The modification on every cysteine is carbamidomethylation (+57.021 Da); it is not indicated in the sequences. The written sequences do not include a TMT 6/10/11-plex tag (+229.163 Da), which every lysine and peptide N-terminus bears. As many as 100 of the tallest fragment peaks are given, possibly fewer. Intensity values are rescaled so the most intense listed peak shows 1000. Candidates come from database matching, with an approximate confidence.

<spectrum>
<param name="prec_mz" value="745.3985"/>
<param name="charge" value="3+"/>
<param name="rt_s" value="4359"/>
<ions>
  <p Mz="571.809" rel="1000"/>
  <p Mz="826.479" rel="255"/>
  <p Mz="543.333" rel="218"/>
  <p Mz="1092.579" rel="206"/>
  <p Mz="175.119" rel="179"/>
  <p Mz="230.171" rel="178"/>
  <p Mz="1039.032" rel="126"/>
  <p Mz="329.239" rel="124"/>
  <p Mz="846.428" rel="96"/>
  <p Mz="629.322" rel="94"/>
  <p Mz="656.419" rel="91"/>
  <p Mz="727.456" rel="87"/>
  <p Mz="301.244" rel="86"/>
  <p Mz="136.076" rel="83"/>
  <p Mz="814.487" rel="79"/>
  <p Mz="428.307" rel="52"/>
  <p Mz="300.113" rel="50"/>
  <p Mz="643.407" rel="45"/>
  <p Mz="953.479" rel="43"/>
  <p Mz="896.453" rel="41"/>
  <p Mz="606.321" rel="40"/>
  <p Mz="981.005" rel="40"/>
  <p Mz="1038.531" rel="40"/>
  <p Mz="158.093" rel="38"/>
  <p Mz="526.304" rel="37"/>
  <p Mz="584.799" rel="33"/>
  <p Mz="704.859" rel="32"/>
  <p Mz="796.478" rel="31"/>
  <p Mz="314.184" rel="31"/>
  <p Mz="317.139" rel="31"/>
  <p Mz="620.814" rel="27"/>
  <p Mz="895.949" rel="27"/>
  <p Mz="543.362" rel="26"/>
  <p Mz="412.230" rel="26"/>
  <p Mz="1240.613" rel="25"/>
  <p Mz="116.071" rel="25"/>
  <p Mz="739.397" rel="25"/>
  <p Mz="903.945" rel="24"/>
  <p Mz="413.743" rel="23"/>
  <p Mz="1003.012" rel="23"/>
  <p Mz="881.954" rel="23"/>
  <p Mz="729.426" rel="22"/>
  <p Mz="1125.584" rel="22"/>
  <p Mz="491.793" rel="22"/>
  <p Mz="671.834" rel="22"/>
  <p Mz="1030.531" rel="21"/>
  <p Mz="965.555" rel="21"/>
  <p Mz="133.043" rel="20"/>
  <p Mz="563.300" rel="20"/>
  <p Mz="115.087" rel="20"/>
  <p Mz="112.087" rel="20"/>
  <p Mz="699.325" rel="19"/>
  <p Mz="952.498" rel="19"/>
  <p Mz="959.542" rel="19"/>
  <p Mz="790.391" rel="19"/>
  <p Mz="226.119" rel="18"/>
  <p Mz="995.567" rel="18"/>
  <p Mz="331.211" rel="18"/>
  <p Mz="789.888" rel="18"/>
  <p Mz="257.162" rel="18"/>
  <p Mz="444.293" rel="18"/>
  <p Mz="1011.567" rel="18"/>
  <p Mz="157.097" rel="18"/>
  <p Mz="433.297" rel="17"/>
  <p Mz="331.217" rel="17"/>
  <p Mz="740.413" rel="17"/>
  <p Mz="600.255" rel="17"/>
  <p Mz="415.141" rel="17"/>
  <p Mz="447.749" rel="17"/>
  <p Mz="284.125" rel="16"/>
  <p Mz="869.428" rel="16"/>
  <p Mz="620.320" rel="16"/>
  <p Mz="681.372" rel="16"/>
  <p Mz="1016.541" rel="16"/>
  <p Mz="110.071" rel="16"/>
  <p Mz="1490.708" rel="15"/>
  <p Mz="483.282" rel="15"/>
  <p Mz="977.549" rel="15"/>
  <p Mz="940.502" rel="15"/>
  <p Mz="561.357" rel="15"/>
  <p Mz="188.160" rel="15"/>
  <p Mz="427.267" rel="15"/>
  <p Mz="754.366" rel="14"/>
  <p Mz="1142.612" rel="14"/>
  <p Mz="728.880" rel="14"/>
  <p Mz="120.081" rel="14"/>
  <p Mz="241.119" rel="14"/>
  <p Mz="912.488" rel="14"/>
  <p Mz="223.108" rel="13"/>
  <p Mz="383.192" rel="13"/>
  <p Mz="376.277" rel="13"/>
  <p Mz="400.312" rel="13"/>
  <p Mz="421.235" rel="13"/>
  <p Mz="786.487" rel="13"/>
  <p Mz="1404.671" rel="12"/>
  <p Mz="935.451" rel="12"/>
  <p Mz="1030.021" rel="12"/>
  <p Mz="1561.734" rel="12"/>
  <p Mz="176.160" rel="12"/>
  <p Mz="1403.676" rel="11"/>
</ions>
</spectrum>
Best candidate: VVDIASYN[Deamidated]CRPGEVIGVR
Confidence in the match: confident, 99%
Other contenders: nothing close
Modified residues: deamidation on N8
Elemental formula: C94[13C]4H161N26[15N]O30S
Calculated monoisotopic mass: 2233.1728 Da
Precursor error: +0.4 ppm
Share of listed intensity explained: 78%
Backbone bonds with an ion: 16 of 17
Source protein: Small ribosomal subunit protein uS4 (rpsD, Q31N52)
Residues: 123-140
Neutral mass: 2233.174 Da
Peak labels:
| m/z | ion |
|---|---|
| 175.12 | y1 |
| 331.21 | y3 |
| 444.29 | y4 |
| 543.36 | y5 |
| 729.43 | y7 |
| 826.48 | y8 |
| 413.74 | y8^2+ |
| 491.79 | y9^2+ |
| 1142.61 | y10 |
| 571.81 | y10^2+ |
| 629.32 | y11^2+ |
| 754.37 | y13^2+ |
| 789.89 | y14^2+ |
| 903.95 | y16^2+ |
| 953.48 | y17^2+ |
| 329.24 | b1 |
| 428.31 | b2 |
| 543.33 | b3 |
| 656.42 | b4 |
| 727.46 | b5 |
| 814.49 | b6 |
| 977.55 | b7 |
| 1092.58 | b8 |
| 704.86 | b10^2+ |
| 895.95 | b14^2+ |
| 952.50 | b15^2+ |
| 981.01 | b16^2+ |
| 1030.53 | b17^2+ |
| 158.09 | y1-NH3 |
| 257.16 | y2-NH3 |
| 314.18 | y3-NH3 |
| 427.27 | y4-NH3 |
| 965.56 | y9-NH3 |
| 483.28 | y9-NH3^2+ |
| 1125.58 | y10-NH3 |
| 563.30 | y10-NH3^2+ |
| 1240.61 | y11-NH3 |
| 620.32 | y11-H2O^2+ |
| 620.81 | y11-NH3^2+ |
| 1403.68 | y12-NH3 |
| 1490.71 | y13-NH3 |
| 1561.73 | y14-NH3 |
| 796.48 | b6-H2O |
| 959.54 | b7-H2O |
| 301.24 | a1 |
| 400.31 | a2 |
| 786.49 | a6 |
| 739.40 | prec-H2O^3+ |
| 157.10 | GV internal |
| 284.13 | PGE internal |
| 317.14 | CR internal |
| 383.19 | PGEV internal |
| 112.09 | imm R-NH3 |
| 133.04 | imm C(cam) |
| 136.08 | imm Y |
| 230.17 | cleaved tag |
| 790.39 | y14^2+ isotope |
| 896.45 | b14^2+ isotope |
| 1404.67 | y12-NH3 isotope |

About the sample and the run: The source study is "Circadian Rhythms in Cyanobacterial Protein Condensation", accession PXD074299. Sample origin: Synechococcus elongatus PCC 7942 = FACHB-805. Sample details: strain: PCC 7942; time: dawn; extract: insoluble pellet fraction. Proteolytic enzyme: trypsin. Recorded with HCD fragmentation (instrument: Orbitrap Fusion Lumos).